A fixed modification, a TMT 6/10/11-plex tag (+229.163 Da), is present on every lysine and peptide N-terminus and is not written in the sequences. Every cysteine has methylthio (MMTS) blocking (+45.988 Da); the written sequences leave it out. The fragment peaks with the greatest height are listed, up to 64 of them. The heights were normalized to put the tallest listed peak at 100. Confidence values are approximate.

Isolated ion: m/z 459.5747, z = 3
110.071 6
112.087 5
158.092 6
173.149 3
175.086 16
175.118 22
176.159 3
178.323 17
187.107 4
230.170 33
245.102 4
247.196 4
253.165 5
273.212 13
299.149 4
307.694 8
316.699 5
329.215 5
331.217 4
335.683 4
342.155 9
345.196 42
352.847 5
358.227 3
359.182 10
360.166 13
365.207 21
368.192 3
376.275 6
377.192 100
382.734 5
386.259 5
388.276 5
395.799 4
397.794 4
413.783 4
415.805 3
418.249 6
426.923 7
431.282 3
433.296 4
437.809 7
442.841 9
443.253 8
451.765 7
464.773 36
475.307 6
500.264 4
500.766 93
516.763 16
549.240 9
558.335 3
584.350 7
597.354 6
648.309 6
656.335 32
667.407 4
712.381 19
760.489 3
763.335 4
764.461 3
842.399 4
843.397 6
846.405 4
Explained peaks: y1 175.118, y2 377.192, y4 549.240, y5 648.309, y6 763.335, y8++ 516.763, b1 345.196, b3++ 307.694, b4++ 365.207, b6++ 443.253, b7++ 500.766, y1-NH3 158.092, y2-H2O 359.182, y2-NH3 360.166, b3-NH3 597.354, b4-NH3 712.381, imm R-NH3 112.087, tag ion 230.170
Candidates: {"DLRDVGDW[+15.9949]R": 0.90}
Mods: oxidation on W8 | Matched intensity: 57% | Cleavages seen: 7 of 8 | From protein: Troponin I, fast skeletal muscle (Tnni2, P13412) | Protein positions: 154-162 | Organism: Mus musculus

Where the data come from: Species: Mus musculus. Tissue proteins extracted, trypsin digested, TMT 10-plex labeled and pooled; acetyl-lysine immunoaffinity enrichment, then TiO2 phosphopeptide enrichment of flow-through; 2D nanoLC-MS/MS on Dionex UltiMate 3000 with Orbitrap Fusion Lumos, MS2 quantification. Experimental condition: strain: C57BL/6J; material: quadriceps muscle; extract: TiO2 phosphopeptide enrichment (acetyl-lysine flow-through); sex: female; mixed groups: young, aged, aged + Corylin, pooled reference. Proteolytic enzyme: trypsin. Instrument | Orbitrap Fusion Lumos.